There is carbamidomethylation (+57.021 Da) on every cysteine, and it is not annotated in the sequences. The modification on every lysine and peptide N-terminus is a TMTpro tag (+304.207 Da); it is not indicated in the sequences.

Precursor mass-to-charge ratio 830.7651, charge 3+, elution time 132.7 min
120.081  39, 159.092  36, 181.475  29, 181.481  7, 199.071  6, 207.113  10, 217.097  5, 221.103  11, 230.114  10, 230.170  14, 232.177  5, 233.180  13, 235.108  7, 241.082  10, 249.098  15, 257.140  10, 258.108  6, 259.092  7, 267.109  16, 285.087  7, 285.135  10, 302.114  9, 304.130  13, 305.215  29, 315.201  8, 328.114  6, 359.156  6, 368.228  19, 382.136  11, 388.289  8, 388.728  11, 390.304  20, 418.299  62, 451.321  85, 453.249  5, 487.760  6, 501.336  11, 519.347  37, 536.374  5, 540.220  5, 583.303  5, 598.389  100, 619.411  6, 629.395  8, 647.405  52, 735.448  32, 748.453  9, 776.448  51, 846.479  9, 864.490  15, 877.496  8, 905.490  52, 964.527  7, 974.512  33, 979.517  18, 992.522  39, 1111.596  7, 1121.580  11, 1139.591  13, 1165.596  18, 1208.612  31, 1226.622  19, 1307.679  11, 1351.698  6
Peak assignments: 598.389 -> y2, 451.321 -> y1, 418.299 -> b1, 647.405 -> b3, 905.490 -> b5, 776.448 -> b4, 992.522 -> b6, 120.081 -> immonium F, 519.347 -> b2, 159.092 -> immonium W, 974.512 -> b6-H2O, 735.448 -> y3, 1208.612 -> b8-H2O, 305.215 -> tag ion, 390.304 -> a1, 1226.622 -> b8, 368.228 -> y3²⁺, 1165.596 -> y6, 979.517 -> y5, 267.109 -> int EH, 864.490 -> y4, 249.098 -> int EH-H2O, 1139.591 -> b7, 501.336 -> b2-H2O, 382.136 -> int DEH, 1307.679 -> b9-H2O, 1121.580 -> b7-H2O, 241.082 -> int EE-H2O, 207.113 -> int SF-CO, 230.114 -> int TQ, 285.135 -> int HF, 257.140 -> int HF-CO, 302.114 -> int WD, 748.453 -> a4, 846.479 -> y4-H2O, 877.496 -> a5, 629.395 -> b3-H2O, 1111.596 -> a7, 964.527 -> a6, 235.108 -> int SF, 259.092 -> int EE, 1351.698 -> y8, 619.411 -> a3, 359.156 -> int TQE, 258.108 -> int QE, 217.097 -> int SF-H2O, 583.303 -> y6²⁺
Best match: LTQEESFSVWDEHFK
Conf.: 0.99
Modified residues: only the fixed ones
Mass error: +0.4 ppm
Explained intensity: 87%
Observed mass: 2489.273 Da

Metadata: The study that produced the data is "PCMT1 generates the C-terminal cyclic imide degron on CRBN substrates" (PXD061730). The study covers Homo sapiens and Mus musculus. Experimental condition: run type: fraction series; material: hippocampus; tmt channels: wild type and Crbn knockout mice (4 each); fraction: 7. Enzymatic digestion was performed using trypsin. Spectra from Orbitrap Eclipse, fragmentation method HCD.